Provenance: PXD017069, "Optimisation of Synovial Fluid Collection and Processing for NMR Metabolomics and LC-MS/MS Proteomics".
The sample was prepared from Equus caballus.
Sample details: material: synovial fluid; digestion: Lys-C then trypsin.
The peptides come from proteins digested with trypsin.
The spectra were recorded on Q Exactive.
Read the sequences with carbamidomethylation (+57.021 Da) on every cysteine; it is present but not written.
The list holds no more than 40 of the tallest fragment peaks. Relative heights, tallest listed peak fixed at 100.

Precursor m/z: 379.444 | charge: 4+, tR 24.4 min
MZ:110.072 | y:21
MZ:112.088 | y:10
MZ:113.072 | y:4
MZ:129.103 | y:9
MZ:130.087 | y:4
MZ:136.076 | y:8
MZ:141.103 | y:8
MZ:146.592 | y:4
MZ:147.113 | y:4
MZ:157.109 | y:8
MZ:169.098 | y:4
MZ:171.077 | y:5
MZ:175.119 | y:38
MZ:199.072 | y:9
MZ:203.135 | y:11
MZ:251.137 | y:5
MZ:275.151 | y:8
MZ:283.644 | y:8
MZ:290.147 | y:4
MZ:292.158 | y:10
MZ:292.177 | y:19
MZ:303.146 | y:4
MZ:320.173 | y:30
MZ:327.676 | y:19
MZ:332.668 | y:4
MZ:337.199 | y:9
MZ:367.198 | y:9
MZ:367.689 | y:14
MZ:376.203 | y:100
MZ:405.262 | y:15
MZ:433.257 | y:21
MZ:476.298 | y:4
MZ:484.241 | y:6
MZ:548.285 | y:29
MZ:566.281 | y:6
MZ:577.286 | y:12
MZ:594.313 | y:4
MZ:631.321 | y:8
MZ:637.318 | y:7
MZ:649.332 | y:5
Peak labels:
175.119 y1+ +R
290.147 y2+ +D
292.158 y4++ +HR
327.676 y5++ +A
376.203 y6++ +P
251.137 y6+++
484.241 y8++ +TD
320.173 b2+ +RY
433.257 b3+ +I
548.285 b4+ +D
649.332 b5+ +T
157.109 y1-H2O+
566.281 y4-NH3+
283.644 y4-NH3++
637.318 y5-NH3+
367.198 y6-H2O++
367.689 y6-NH3++
303.146 b2-NH3+
631.321 b5-H2O+
292.177 a2+
405.262 a3+
141.103 internal PA-CO
169.098 internal PA
577.286 internal PAHRD
110.072 H immonium
112.088 R-NH3 immonium
136.076 Y immonium
What it could be: {"RYIDTDPAHRDR": "99%"}
Formula: C63H99N23O21
Calculated monoisotopic mass: 1513.7386 Da
Share of listed intensity explained: 84%
Measured neutral mass: 1513.747 Da